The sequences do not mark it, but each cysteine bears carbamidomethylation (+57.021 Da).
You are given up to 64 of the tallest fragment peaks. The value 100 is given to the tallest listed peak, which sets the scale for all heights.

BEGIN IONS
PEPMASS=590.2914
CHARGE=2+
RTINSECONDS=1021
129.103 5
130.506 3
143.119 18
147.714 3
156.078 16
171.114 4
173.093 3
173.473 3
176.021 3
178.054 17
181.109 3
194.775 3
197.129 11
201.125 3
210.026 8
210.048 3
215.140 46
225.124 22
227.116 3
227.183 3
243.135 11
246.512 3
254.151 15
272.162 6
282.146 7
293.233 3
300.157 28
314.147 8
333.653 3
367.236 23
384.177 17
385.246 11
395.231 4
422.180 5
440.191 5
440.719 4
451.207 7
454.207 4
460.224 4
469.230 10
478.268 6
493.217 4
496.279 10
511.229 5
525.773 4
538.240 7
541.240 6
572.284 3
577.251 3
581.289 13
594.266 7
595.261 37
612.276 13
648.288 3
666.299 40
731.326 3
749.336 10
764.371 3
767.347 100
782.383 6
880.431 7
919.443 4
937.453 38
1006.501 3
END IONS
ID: ELGITAGSHSAH - 0.99
Chemical formula: C49H78N16O18
Monoisotopic mass: 1178.5680 Da
Intensity explained: 74%
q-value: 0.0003
Neutral mass: 1178.568 Da
Marked peaks: {"156.08": "y1", "227.12": "y2", "314.15": "y3", "451.21": "y4", "538.24": "y5", "595.26": "y6", "666.30": "y7", "333.65": "y7^2", "767.35": "y8", "384.18": "y8^2", "880.43": "y9", "440.72": "y9^2", "937.45": "y10", "469.23": "y10^2", "525.77": "y11^2", "243.14": "b2", "300.16": "b3", "577.25": "y6-18", "648.29": "y7-18", "749.34": "y8-18", "919.44": "y10-18", "460.22": "y10-18^2", "225.12": "b2-18", "282.15": "b3-18", "395.23": "b4-18", "496.28": "b5-18", "1006.50": "b11-18", "215.14": "a2", "272.16": "a3", "581.29": "prec-18^2", "143.12": "LG-28 internal", "171.11": "LG internal", "173.09": "TA internal", "385.25": "LGIT internal"}

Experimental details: Origin (species): Candidatus Kuenenia stuttgartensis. Experimental condition: run type: fraction series; strain: CSTR1; material: cell extract; extract: size exclusion fraction F4 (0.5 mL); fraction: F4. For digestion, trypsin was used. The spectra come from Orbitrap Fusion, and fragmentation was by HCD.